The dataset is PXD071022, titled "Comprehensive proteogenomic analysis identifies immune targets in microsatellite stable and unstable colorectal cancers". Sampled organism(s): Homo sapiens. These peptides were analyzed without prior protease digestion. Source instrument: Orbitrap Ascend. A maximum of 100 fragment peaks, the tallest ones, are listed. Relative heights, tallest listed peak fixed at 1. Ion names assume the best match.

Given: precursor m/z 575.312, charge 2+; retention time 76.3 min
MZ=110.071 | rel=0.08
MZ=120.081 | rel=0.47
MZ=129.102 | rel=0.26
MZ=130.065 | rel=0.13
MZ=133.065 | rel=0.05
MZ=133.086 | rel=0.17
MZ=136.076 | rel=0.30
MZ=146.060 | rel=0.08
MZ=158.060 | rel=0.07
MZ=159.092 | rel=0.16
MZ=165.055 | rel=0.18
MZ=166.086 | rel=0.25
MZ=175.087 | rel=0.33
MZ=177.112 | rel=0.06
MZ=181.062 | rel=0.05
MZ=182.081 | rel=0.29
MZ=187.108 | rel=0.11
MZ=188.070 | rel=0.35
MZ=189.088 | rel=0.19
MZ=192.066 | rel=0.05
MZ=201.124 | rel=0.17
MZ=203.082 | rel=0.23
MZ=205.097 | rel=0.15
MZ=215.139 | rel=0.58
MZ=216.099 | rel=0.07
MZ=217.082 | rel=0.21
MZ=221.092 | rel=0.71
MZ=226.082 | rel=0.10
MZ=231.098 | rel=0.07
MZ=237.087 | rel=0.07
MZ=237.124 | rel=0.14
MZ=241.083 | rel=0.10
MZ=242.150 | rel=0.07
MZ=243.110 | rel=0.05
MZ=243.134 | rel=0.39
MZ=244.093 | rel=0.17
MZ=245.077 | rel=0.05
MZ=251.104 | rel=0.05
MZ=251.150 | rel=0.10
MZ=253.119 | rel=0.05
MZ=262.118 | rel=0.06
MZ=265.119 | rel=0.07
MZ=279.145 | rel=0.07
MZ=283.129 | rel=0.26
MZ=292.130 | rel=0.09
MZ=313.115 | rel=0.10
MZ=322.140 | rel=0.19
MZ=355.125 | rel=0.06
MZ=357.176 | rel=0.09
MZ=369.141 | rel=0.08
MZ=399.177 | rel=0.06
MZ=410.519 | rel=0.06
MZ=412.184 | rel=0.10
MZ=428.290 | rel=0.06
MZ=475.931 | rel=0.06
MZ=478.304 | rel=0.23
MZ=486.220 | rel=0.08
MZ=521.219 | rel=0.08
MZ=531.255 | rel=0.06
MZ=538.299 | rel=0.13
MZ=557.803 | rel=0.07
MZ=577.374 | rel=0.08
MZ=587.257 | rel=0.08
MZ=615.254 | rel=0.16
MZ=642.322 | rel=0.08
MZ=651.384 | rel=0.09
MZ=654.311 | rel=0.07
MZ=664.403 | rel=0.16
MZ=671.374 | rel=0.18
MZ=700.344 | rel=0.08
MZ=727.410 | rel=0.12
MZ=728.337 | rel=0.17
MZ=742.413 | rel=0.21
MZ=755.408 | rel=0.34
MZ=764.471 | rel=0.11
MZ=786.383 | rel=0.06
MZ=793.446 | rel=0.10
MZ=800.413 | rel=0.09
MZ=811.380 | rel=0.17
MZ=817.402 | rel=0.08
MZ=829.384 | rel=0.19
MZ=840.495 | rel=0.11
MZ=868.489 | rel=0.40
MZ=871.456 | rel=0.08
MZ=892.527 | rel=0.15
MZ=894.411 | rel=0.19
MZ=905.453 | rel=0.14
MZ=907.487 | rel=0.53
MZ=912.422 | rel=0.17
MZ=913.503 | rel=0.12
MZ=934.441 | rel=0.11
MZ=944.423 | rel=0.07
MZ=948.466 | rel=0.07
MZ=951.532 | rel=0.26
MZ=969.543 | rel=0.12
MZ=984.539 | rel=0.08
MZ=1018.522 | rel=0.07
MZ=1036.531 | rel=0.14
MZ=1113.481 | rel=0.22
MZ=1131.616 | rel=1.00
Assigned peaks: 215.139 = a2 | 907.487 = y8 | 120.081 = immonium F | 243.134 = b2 | 166.086 = y1 | 478.304 = y4 | 664.403 = y6 | 237.124 = y2 | 1036.531 = y9 | 913.503 = b8 | 793.446 = y7 | 357.176 = b3 | 800.413 = b7 | 984.539 = b9 | 486.220 = b4 | 577.374 = y5 | 1018.522 = y9-H2O | 654.311 = b6-H2O | 428.290 = int(SVKI)
Best match: IENESVKIAF
How sure: secure
Mods: none
Chemical formula: C52H84N12O17
Bonds covered: 9 of 9
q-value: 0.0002
From protein: Elongator complex protein 2 (ELP2, Q6IA86)
Neutral mass: 1148.609 Da
Residues the ladder does not order: none